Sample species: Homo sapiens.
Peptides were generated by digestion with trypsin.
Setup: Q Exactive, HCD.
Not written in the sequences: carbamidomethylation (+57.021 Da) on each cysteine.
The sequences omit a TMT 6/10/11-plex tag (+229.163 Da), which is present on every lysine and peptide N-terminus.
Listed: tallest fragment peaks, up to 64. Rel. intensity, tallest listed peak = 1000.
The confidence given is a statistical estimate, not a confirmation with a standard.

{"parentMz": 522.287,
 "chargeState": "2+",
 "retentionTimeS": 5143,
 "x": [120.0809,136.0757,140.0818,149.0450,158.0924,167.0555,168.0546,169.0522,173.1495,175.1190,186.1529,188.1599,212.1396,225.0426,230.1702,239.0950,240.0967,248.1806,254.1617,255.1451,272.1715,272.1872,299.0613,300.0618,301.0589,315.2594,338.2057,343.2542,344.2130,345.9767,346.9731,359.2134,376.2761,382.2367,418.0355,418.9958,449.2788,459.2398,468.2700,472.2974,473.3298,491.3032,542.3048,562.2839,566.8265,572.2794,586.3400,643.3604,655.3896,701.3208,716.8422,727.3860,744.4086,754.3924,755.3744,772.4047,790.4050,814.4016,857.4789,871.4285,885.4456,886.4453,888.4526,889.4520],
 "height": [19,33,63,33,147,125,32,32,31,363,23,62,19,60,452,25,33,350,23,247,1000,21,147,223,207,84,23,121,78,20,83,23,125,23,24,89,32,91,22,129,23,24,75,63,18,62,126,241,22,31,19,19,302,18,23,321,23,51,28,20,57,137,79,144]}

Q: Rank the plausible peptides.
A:
1) LENGEPR (98%)

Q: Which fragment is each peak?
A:
y1 +R	175.1190
y2 +P	272.1715
y5 +NGE	572.2794
y6 +E	701.3208
b1 +L	343.2542
b2 +E	472.2974
b3 +N	586.3400
b4 +G	643.3604
b5 +E	772.4047
y1-NH3	158.0924
y2-H2O	254.1617
y2-NH3	255.1451
b5-H2O	754.3924
b5-NH3	755.3744
a1	315.2594
a5	744.4086
tag ion	230.1702

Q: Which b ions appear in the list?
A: b1, b2, b3, b4 and b5.

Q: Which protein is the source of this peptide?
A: Receptor-type tyrosine-protein phosphatase F (PTPRF, P10586), residues 751 to 757.